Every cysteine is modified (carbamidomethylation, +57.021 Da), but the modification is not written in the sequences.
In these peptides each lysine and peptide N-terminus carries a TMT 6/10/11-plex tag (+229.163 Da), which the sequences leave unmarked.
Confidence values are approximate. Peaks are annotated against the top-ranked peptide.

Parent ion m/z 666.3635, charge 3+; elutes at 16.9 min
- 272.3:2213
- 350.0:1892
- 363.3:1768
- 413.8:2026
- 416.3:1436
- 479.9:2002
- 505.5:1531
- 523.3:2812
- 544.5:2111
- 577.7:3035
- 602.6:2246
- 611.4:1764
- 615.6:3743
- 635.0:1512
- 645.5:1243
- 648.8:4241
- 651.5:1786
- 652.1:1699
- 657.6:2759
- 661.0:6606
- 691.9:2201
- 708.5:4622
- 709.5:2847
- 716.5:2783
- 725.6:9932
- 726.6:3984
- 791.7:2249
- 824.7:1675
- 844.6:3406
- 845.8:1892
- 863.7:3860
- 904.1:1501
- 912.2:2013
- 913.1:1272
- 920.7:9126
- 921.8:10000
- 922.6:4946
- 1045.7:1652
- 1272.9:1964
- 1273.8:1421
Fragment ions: 272.3 = y2 +PR, 725.6 = y6, 363.3 = y6^2, 824.7 = y7 +V, 577.7 = y10^2 +NSQ, 691.9 = y12^2 +TQ, 791.7 = y14^2 +QA, 416.3 = b2 +SV, 544.5 = b3 +Q, 615.6 = b4 +A, 716.5 = b5 +T, 844.6 = b6 +Q, 1045.7 = b8 +NS, 523.3 = b8^2, 1272.9 = b10 +QV, 863.7 = b14^2, 912.2 = b15^2 +P, 611.4 = y5-NH3, 708.5 = y6-NH3, 726.6 = y6+i, 845.8 = b6+i, 1273.8 = b10+i
Proposed peptides:
#1 SVQATQNSQVPAERPR, probability 99%
Elemental formula: C80[13C]4H142N27[15N]O28 | Precursor mass error: +1.7 ppm | Protein match: Small ribosomal subunit protein mS29 (Dap3, Q9ER88) | Protein positions: 24-39 | Organism: Mus musculus | Neutral mass: 1996.069 Da | Termini: one end was not made by the enzyme

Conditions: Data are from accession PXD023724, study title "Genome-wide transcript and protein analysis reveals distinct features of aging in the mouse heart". Derived from Mus musculus. Recorded for this sample: strain: Diversity Outbred; material: heart; mixed in run: 10 mice of ages 6, 12 and 18 months, both sexes. Proteolysis was carried out with trypsin. These are CID spectra acquired on Orbitrap Fusion. Fragment masses are of low resolution, good to about 0.5 m/z.